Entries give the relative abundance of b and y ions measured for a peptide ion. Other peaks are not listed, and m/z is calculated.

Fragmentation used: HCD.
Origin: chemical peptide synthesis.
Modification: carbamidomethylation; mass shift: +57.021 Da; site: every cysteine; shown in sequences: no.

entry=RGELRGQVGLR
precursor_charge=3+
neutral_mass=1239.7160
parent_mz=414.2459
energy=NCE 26
m/e, Relative intensity, ion
175.119, 30, y1
214.130, 2, b2
222.650, 1, y4^2
288.203, 2, y2
306.682, 19, b5^2
335.193, 4, b6^2
343.172, 52, b3
345.224, 19, y3
393.241, 2, y7^2
399.222, 6, b7^2
444.293, 13, y4
448.757, 5, b8^2
449.783, 100, y8^2
456.257, 6, b4
477.267, 20, b9^2
514.304, 2, y9^2
533.809, 30, b10^2
542.815, 28, y10^2
572.352, 2, y5
612.358, 5, b5
629.373, 10, y6
669.379, 2, b6
$$$$

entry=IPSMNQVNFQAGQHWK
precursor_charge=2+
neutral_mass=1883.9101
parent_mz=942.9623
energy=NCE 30
m/e, Relative intensity, ion
211.144, 7, b2
298.176, 9, b3
333.192, 13, y2
429.217, 3, b4
470.251, 13, y3
543.260, 4, b5
655.331, 15, y5
671.318, 9, b6
726.368, 16, y6
728.858, 4, y12^2
770.387, 10, b7
776.870, 12, b14^2
794.378, 5, y13^2
837.894, 13, y14^2
854.427, 11, y7
869.910, 8, b15^2
884.429, 3, b8
886.420, 100, y15^2
1001.495, 17, y8
1115.538, 44, y9
1214.607, 25, y10
1342.665, 7, y11
1456.708, 13, y12
1674.781, 7, y14
$$$$

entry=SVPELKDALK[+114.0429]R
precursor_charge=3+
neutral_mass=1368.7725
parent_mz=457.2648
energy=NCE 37
m/e, Relative intensity, ion
175.119, 24, y1
187.108, 22, b2
209.132, 2, y2^2
417.257, 22, y2
422.754, 23, y6^2
479.296, 9, y7^2
530.341, 20, y3
543.817, 8, y8^2
592.343, 28, y9^2
601.378, 60, y4
716.405, 100, y5
844.500, 59, y6
957.584, 44, y7
1086.627, 19, y8
$$$$

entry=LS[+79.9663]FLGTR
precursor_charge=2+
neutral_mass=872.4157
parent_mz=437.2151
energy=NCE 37
m/e, Relative intensity, ion
175.119, 54, y1
276.167, 8, y2
281.090, 5, b2
333.188, 100, y3
446.272, 92, y4
593.341, 48, y5
$$$$

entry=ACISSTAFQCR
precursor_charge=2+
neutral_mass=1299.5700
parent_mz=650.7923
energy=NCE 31
m/e, Relative intensity, ion
175.119, 6, y1
232.075, 71, b2
335.150, 7, y2
345.159, 9, b3
432.191, 4, b4
463.208, 11, y3
535.258, 2, y9^2
610.277, 19, y4
681.314, 21, y5
782.361, 24, y6
869.393, 40, y7
956.425, 100, y8
1069.510, 51, y9
$$$$

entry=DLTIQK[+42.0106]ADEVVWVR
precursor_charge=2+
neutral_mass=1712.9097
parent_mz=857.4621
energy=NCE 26
m/e, Relative intensity, ion
175.119, 19, y1
229.118, 20, b2
274.187, 20, y2
330.166, 53, b3
443.250, 12, b4
460.267, 70, y3
559.335, 33, y4
571.309, 8, b5
572.311, 3, y9^2
627.832, 6, b11^2
636.341, 34, y10^2
658.404, 16, y5
692.883, 18, y11^2
741.414, 19, b6
743.407, 10, y12^2
787.446, 17, y6
812.451, 7, b7
902.473, 48, y7
927.478, 5, b8
973.510, 100, y8
1056.521, 7, b9
1143.616, 84, y9
1155.589, 8, b10
1254.658, 22, b11
1271.674, 94, y10
1384.758, 15, y11
1440.737, 2, b12
1485.806, 5, y12
1539.805, 2, b13
$$$$

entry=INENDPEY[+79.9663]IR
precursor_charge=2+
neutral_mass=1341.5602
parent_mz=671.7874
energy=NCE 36
m/e, Relative intensity, ion
175.119, 14, y1
228.134, 13, b2
288.203, 6, y2
357.177, 3, b3
379.168, 9, y5^2
531.233, 8, y3
660.275, 5, y4
757.328, 100, y5
872.355, 8, y6
986.398, 12, y7
1115.441, 3, y8
1229.483, 3, y9
$$$$

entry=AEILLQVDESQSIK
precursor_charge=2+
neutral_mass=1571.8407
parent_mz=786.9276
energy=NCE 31
m/e, Relative intensity, ion
147.113, 7, y1
201.087, 65, b2
260.197, 3, y2
314.171, 100, b3
347.229, 12, y3
427.255, 42, b4
475.287, 7, y4
517.262, 1, y9^2
540.339, 9, b5
562.320, 17, y5
668.398, 3, b6
691.362, 17, y6
806.389, 38, y7
905.457, 47, y8
1033.516, 47, y9
1146.600, 47, y10
1259.684, 18, y11
1372.768, 2, y12
$$$$

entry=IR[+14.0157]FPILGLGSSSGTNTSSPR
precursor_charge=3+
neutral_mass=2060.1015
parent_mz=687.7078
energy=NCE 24
m/e, Relative intensity, ion
272.172, 35, y2
284.208, 3, b2
359.204, 31, y3
377.752, 2, b6^2
406.263, 35, b7^2
446.236, 23, y4
453.717, 4, y9^2
462.805, 47, b8^2
491.316, 69, b9^2
497.233, 14, y10^2
534.832, 39, b10^2
540.749, 12, y11^2
547.283, 23, y5
569.260, 12, y12^2
578.348, 8, b11^2
621.864, 8, b12^2
625.802, 9, y13^2
641.413, 30, b5
650.375, 4, b13^2
654.313, 11, y14^2
661.326, 33, y6
700.898, 9, b14^2
710.855, 7, y15^2
754.497, 39, b6
757.920, 9, b15^2
762.374, 28, y7
808.444, 14, b16^2
811.519, 75, b7
819.396, 100, y8
851.960, 9, b17^2
889.458, 9, y18^2
895.476, 9, b18^2
906.428, 82, y9
924.603, 51, b8
981.624, 33, b9
993.460, 44, y10
1068.656, 18, b10
1080.492, 22, y11
1137.513, 39, y12
1155.688, 9, b11
1242.720, 3, b12
$$$$

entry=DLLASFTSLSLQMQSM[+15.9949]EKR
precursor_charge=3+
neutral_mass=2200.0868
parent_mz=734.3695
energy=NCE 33
m/e, Relative intensity, ion
175.119, 17, y1
229.118, 100, b2
303.214, 12, y2
342.202, 40, b3
413.239, 10, b4
432.257, 4, y3
463.215, 2, y7^2
527.244, 2, y8^2
579.292, 4, y4
583.786, 4, y9^2
627.302, 9, y10^2
666.324, 12, y5
683.844, 7, y11^2
727.361, 17, y12^2
777.884, 27, y13^2
794.383, 13, y6
851.419, 16, y14^2
894.935, 37, y15^2
925.423, 19, y7
930.453, 42, y16^2
986.995, 12, y17^2
1053.482, 20, y8
1166.566, 12, y9
1253.598, 18, y10
1366.682, 3, y11
1453.714, 2, y12
$$$$

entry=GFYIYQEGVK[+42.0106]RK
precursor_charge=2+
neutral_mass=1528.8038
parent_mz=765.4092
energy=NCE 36
m/e, Relative intensity, ion
147.113, 2, y1
205.097, 22, b2
303.214, 3, y2
368.160, 57, b3
473.319, 6, y3
481.245, 6, b4
525.291, 11, y8^2
572.388, 2, y4
581.833, 2, y9^2
629.409, 41, y5
663.364, 3, y10^2
758.452, 39, y6
886.510, 43, y7
1049.574, 100, y8
1162.658, 28, y9
1325.721, 11, y10
$$$$

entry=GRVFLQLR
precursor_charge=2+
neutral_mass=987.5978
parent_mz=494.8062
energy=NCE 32
m/e, Relative intensity, ion
175.119, 76, y1
214.130, 28, b2
287.179, 7, b5^2
288.203, 7, y2
313.198, 6, b3
351.208, 8, b6^2
416.262, 25, y3
460.267, 16, b4
529.346, 46, y4
573.351, 34, b5
676.414, 81, y5
701.409, 37, b6
775.482, 100, y6
814.493, 27, b7
$$$$